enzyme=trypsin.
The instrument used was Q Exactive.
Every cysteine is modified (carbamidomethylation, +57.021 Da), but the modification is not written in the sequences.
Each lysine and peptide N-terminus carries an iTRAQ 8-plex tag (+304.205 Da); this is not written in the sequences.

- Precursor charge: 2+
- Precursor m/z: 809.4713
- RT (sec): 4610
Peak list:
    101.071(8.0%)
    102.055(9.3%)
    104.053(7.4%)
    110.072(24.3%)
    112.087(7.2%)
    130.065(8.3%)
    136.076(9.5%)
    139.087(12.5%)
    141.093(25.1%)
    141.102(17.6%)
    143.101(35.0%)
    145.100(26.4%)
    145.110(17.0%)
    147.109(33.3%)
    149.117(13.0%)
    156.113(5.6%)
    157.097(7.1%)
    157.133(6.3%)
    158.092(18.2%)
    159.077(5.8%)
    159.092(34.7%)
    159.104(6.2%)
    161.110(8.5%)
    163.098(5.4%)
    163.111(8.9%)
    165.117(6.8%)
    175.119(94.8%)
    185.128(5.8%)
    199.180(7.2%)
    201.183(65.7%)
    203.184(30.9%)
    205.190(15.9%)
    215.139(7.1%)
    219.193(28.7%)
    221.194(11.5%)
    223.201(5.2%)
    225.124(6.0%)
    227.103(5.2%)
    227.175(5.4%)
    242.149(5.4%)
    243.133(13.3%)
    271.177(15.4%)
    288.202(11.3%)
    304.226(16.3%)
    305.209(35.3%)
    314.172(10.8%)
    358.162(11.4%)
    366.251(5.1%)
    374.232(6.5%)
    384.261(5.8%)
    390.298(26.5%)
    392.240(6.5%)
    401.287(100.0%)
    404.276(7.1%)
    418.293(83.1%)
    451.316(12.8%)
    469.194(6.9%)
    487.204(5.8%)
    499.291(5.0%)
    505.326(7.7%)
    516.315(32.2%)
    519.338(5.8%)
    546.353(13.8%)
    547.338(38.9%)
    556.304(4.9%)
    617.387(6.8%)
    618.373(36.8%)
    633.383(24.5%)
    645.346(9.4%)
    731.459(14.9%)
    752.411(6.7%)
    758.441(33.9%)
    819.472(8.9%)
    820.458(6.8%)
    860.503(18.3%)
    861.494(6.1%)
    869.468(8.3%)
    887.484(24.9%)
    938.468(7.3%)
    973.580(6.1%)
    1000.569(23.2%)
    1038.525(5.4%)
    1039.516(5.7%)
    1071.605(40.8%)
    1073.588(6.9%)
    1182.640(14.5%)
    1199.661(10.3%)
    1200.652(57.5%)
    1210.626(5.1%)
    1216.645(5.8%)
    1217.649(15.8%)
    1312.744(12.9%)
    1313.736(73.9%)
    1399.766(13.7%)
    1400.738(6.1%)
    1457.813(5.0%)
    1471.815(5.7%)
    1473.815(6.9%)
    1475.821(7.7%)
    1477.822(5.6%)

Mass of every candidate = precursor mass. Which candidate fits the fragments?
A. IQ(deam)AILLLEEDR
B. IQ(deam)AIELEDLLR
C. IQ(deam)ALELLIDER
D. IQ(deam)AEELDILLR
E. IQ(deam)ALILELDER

B = IQ(deam)AIELEDLLR. b and y ions matched to peaks: 9 for A, 17 for B, 13 for C, 10 for D and 9 for E.

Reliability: 0.99
Ions assigned: 175.119 [y1], 288.202 [y2], 401.287 [y3], 516.315 [y4], 645.346 [y5], 758.441 [y6], 887.484 [y7], 1000.569 [y8], 1071.605 [y9], 1200.652 [y10], 418.293 [b1], 547.338 [b2], 618.373 [b3], 731.459 [b4], 860.503 [b5], 973.580 [b6], 1217.649 [b8], 158.092 [y1-NH3], 271.177 [y2-NH3], 384.261 [y3-NH3], 499.291 [y4-NH3], 314.172 [y5-H2O 2+], 869.468 [y7-H2O], 1182.640 [y10-H2O], 1199.661 [b8-H2O], 1312.744 [b9-H2O], 390.298 [a1], 519.338 [a2], 157.133 [internal AI-CO], 185.128 [internal AI], 199.180 [internal LL-CO], 215.139 [internal IE-CO], 225.124 [internal IE-H2O], 227.175 [internal LL], 243.133 [internal IE], 358.162 [internal LED], 487.204 [internal ELED], 102.055 [imm E], 112.087 [imm R-NH3]